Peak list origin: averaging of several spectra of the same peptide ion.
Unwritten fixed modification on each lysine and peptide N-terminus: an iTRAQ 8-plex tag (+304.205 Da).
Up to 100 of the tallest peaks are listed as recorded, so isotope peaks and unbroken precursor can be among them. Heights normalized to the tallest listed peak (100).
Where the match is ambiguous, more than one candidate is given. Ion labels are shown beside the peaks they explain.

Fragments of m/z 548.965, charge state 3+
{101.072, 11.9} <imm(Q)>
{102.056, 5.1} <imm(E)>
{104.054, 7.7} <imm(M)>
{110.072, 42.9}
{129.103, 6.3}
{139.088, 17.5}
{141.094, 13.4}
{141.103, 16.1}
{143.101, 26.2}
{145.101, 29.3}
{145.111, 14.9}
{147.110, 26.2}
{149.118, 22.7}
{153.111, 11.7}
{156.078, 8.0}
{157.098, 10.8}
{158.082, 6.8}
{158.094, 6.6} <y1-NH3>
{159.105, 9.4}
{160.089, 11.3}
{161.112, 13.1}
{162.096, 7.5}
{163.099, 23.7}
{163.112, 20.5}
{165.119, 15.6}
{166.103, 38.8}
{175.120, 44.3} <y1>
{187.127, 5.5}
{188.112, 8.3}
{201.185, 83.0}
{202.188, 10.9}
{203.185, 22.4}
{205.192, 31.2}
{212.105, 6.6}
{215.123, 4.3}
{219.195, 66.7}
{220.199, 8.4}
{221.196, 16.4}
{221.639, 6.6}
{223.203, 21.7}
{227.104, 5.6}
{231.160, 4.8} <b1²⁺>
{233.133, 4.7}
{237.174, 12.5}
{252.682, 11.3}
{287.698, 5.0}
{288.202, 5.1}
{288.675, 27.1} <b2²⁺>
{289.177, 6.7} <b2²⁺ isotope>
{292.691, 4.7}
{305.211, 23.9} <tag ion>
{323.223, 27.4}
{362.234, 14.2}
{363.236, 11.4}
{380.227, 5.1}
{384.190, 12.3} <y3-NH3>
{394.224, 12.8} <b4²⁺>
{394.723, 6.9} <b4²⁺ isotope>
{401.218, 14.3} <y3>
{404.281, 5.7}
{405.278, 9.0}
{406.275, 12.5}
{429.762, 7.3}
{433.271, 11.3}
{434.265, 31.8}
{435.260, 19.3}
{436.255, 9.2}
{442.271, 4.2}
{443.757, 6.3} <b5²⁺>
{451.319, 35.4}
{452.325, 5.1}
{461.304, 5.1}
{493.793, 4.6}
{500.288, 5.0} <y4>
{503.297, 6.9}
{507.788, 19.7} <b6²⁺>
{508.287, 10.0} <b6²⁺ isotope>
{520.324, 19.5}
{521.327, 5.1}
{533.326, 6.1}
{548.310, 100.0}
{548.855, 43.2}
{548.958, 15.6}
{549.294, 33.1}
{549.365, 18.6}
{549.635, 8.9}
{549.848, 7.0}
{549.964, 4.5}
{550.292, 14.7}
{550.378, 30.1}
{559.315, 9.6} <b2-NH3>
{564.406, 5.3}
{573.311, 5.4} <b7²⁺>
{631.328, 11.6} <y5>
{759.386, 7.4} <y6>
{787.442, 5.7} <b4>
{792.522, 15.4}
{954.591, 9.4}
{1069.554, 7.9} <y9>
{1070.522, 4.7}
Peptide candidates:
1) RDPNVQMVPER (confidence 0.99)
Mods: only the fixed ones
Chemical formula: C62[13C]7H117N22[15N]O21S
Share of listed intensity explained: 17%
Stretches of unproven order: P3-N4, P9-E10

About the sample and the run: The sample was obtained from Escherichia coli. Which fragmentation method? HCD.